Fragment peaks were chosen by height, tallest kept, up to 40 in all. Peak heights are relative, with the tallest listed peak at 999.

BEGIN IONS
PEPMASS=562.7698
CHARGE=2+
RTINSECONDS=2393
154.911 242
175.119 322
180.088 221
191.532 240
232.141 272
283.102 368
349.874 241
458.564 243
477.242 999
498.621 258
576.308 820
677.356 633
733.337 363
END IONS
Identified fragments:
175.119  y1
232.141  y2
477.242  y5
576.308  y6
677.356  y7
283.102  b3-18
ID: EGNFTVTSGGR (confidence 99%)
Mods: none
Matched intensity: 65%
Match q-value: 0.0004
Taxon: Aquifex aeolicus
Stretches of unproven order: E1-F4, T7-G9

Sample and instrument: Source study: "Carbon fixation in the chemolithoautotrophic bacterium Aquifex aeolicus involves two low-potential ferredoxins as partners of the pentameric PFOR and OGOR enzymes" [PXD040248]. The sample was obtained from Aquifex aeolicus. Recorded for this sample: strain: VF5; material: cells; medium: SME mineral medium with H2/CO2 and thiosulfate; time: late exponential phase; extract: soluble fraction. Digestion: trypsin. Fragmentation: HCD; instrument: Q Exactive.